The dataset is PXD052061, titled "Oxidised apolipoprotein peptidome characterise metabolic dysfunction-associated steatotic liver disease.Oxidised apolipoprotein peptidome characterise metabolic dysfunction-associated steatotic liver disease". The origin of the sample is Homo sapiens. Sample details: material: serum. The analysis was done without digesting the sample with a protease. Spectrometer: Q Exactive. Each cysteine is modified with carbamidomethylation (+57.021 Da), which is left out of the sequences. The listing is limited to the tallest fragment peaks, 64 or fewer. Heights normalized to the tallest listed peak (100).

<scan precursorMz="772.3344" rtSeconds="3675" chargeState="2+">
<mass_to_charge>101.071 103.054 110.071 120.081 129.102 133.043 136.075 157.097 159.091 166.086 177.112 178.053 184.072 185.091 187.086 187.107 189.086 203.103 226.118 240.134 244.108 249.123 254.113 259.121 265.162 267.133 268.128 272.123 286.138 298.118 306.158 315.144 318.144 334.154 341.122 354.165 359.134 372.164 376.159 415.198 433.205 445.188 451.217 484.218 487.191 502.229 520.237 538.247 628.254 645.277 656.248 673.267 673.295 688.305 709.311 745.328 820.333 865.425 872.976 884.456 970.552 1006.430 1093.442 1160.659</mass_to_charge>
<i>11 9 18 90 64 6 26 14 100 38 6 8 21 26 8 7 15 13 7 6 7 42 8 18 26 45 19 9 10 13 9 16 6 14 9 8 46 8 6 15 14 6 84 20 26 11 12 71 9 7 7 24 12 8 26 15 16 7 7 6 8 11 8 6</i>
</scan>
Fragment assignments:
ion	m/z
y1 +F	166.086
y2 +T	267.133
y3 +S	354.165
y4 +P	451.217
y5 +S	538.247
b3 +DGW	359.134
b4 +Q	487.191
b5 +W	673.267
b6 +F	820.333
b7 +W	1006.430
b8 +S	1093.442
y2-18	249.123
y4-18	433.205
y5-18	520.237
b3-18	341.122
b5-17	656.248
a5	645.277
int SP-28	157.097
int SP	185.091
int ST	189.086
int GW	244.108
int SPS-18	254.113
int PST-18	268.128
int SPS	272.123
int PST	286.138
int WF-28	306.158
int WQ	315.144
int WF	334.154
int GWQ	372.164
Imm-Q	101.071
Imm-F	120.081
Imm-W	159.091
ID: DGWQWFWSPSTF
Estimated probability: 0.99
Elemental formula: C77H90N16O19
Calculated mass: 1542.6568 Da
Explained intensity: 66%
Backbone bonds with an ion: 9 of 11
Protein: Apolipoprotein C-IV (APOC4, P55056)
Species: Homo sapiens
Order not shown by the fragments: D1-W3